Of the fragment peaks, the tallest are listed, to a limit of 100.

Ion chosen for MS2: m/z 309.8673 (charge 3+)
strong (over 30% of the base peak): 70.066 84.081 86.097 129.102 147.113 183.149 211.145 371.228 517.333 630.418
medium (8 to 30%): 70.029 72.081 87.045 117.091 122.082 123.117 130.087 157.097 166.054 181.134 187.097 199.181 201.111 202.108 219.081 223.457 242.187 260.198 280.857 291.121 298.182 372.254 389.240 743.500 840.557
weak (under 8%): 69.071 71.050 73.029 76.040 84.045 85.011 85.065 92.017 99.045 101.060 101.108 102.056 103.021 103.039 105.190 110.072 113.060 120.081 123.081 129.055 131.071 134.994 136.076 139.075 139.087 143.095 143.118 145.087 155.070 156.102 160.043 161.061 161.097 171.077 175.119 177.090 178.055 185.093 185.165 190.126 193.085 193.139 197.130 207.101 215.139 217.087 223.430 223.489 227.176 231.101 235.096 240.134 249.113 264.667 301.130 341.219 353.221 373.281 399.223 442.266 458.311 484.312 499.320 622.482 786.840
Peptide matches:
* SPIIKELK, probability 0.99
Mods: none; Chemical formula: C43H78N10O12; Monoisotopic mass: 926.5801 Da; Precursor mass error: +0.0 ppm; Matched intensity: 53%; Observed mass: 926.580 Da
Interpreted peaks:
* 70.066 = imm P
* 84.045 = imm E-H2O
* 84.081 = imm K-NH3
* 86.097 = imm L/I
* 101.108 = imm K
* 102.056 = imm E
* 129.102 = y1-H2O
* 130.087 = y1-NH3
* 147.113 = y1
* 157.097 = a2
* 185.093 = b2
* 242.187 = y2-H2O
* 260.198 = y2
* 280.857 = y7^3
* 371.228 = y3-H2O
* 372.254 = y6^2
* 389.240 = y3
* 484.312 = internal-IIKE
* 499.320 = y4-H2O
* 517.333 = y4
* 630.418 = y5
* 743.500 = y6
* 840.557 = y7

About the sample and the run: Organisms in this study: Chlamydomonas reinhardtii and Saccharomyces cerevisiae. The study asks how the ER membrane protein Ema19 affects the fate of mitochondrial precursor proteins that fail to be imported in yeast. Recorded for this sample: material: cell lysate; medium: full medium with 2% glucose; extract: GFP-Trap co-immunoprecipitation, on-bead tryptic digest. Protease for the digest: trypsin. MS instrument: Q Exactive HF. These are deconvoluted peaks, so an ion of higher charge, the precursor included, can appear at its 1+ m/z.